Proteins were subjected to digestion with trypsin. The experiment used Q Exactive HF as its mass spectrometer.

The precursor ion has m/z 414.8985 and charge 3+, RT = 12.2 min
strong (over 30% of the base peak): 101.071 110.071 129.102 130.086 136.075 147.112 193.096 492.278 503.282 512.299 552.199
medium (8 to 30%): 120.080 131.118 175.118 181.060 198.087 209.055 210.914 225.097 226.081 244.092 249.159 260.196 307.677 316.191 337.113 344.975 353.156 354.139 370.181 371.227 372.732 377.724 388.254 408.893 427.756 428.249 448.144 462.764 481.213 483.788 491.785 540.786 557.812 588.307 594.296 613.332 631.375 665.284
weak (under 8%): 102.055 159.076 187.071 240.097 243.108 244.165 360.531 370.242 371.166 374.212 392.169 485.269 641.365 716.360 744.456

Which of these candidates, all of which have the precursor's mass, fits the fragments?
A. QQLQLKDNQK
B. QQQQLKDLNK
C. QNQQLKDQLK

QNQQLKDQLK, choice C.

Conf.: very high
Ion assignments: 101.071 a1 | 129.102 y1-H2O | 130.086 y1-NH3 | 147.112 y1 | 225.097 b2-H2O | 226.081 b2-NH3 | 243.108 b2 | 260.196 y2 | 307.677 y5-NH3^2+ | 316.191 y5^2+ | 353.156 b3-H2O | 354.139 b3-NH3 | 370.242 y3-H2O | 371.166 b3 | 371.227 y3-NH3 | 372.732 y6^2+ | 388.254 y3 | 408.893 p-H2O^3+ | 427.756 y7-H2O^2+ | 428.249 y7-NH3^2+ | 481.213 b4-H2O | 485.269 y4-H2O | 491.785 y8-H2O^2+ | 492.278 y8-NH3^2+ | 503.282 y4 | 557.812 y9^2+ | 594.296 b5-H2O | 631.375 y5 | 744.456 y6